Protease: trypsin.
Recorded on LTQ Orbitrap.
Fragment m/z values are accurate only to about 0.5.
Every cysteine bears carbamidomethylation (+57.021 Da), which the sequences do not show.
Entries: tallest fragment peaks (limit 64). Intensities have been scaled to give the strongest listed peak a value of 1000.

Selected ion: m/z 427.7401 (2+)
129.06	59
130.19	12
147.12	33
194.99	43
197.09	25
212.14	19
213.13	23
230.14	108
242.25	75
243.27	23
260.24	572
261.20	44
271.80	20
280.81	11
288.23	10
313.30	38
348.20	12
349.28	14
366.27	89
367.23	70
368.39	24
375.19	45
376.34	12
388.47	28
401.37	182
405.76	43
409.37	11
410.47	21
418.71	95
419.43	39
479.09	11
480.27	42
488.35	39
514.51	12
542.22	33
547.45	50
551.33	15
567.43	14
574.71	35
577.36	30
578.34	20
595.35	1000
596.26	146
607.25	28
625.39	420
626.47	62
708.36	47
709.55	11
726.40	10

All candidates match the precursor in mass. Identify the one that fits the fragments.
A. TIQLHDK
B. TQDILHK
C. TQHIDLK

C. Per candidate, the matched b and y ions number 2 for A, 5 for B and 11 for C.

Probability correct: 0.99
Marked peaks:
147.12  y1
260.24  y2
375.19  y3
488.35  y4
625.39  y5
313.30  y5 2+
230.14  b2
367.23  b3
480.27  b4
595.35  b5
708.36  b6
129.06  y1-H2O
242.25  y2-H2O
213.13  b2-NH3
577.36  b5-H2O
418.71  prec-H2O 2+
368.39  b3 isotope
376.34  y3 isotope
596.26  b5 isotope
626.47  y5 isotope
709.55  b6 isotope